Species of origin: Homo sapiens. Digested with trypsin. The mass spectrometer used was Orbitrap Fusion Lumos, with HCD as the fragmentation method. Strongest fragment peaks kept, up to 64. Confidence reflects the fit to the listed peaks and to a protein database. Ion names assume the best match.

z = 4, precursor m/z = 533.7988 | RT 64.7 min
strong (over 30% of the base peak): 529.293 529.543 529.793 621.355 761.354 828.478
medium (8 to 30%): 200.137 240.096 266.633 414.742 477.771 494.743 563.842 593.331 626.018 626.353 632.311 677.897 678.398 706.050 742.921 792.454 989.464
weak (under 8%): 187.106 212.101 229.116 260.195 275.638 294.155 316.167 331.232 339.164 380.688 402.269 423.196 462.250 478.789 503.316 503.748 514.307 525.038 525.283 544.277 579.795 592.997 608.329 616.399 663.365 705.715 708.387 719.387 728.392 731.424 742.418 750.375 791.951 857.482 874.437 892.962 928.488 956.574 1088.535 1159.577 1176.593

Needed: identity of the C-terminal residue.
Lysine [K].

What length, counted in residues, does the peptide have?
19 amino acid residues.

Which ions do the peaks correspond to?
260.195 y2 +LK, 331.232 y3 +A, 402.269 y4 +A, 503.316 y5 +T, 616.399 y6 +L, 731.424 y7 +D, 828.478 y8 +P, 414.742 y8++, 956.574 y9 +K, 478.789 y9++, 514.307 y10++ +A, 563.842 y11++ +V, 621.355 y12++ +D, 677.897 y13++ +L, 742.418 y14++ +E, 791.951 y15++ +V, 592.997 y16+++ +H[Carbamidomethyl], 626.018 y17+++ +V, 275.638 b4++, 503.748 b8++, 1176.593 b10 +VA, 240.096 b2-NH3, 339.164 b3-NH3, 266.633 b4-H2O++, 632.311 b5-NH3, 316.167 b5-H2O++, 761.354 b6-NH3, 380.688 b6-H2O++, 874.437 b7-NH3, 989.464 b8-NH3, 494.743 b8-H2O++, 1088.535 b9-NH3, 544.277 b9-H2O++, 1159.577 b10-NH3, 579.795 b10-H2O++, 750.375 b13-NH3++, 892.962 b16-NH3++, 529.293 precursor-H2O++++, 529.543 precursor-NH3++++, 200.137 internal-AK, 229.116 internal-VE, 294.155 internal-VH[Carbamidomethyl], 423.196 internal-H[Carbamidomethyl]VE, 529.793 precursor-NH3++++ 13C, 593.331 y16+++ 13C, 626.353 y17+++ 13C, 678.398 y13++ 13C, 742.921 y14++ 13C, 792.454 y15++ 13C

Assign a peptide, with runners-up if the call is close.
QQVH[Carbamidomethyl]VELDVAKPDLTAALK
How sure: fairly high, 90%